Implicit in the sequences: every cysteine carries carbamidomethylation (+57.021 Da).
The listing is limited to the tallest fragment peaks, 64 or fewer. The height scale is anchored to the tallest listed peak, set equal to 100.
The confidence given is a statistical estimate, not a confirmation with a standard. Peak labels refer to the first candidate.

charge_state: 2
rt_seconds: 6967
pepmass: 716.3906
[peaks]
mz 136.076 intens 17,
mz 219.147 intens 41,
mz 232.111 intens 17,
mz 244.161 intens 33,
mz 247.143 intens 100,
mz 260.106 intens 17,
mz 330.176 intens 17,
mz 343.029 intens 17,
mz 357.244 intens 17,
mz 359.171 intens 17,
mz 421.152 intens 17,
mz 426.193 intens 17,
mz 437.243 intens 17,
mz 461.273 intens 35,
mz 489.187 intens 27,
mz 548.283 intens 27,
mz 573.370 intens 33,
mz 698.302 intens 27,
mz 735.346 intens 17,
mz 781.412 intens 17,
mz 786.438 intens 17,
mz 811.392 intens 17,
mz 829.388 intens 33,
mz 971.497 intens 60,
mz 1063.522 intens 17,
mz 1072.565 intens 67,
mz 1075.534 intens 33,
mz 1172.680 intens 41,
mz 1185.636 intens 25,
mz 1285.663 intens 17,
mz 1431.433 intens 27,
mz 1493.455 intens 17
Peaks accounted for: 244.16 (y(2) +PK), 357.24 (y(3) +I), 971.50 (y(9)), 1072.57 (y(10) +T), 1185.64 (y(11) +I), 247.14 (b(2) +VF), 461.27 (b(4) +IT), 1075.53 (b(10)), 1285.66 (b(12) +IP), 219.15 (a(2))
Leading candidate: VFITDAAEDLIPK
Match probability: 99%
Modifications: none; Calculated monoisotopic mass: 1430.7657 Da; Bonds covered: 6 of 12; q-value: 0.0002; Protein: Endoplasmin (D915_006625, A0A4E0R2L0); Protein's organism: Fasciola hepatica; Measured neutral mass: 1430.767 Da; Order not fixed by the main ion series: V1-F2, D5-L10

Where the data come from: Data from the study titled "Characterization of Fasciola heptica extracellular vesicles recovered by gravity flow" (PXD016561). The sample analysed here came from Fasciola hepatica. Conditions of this sample: material: extracellular vesicles from excretory-secretory products; time: adult stage, 5 h culture; extract: gravity flow dialysis isolation. Peptides were produced with trypsin as the protease.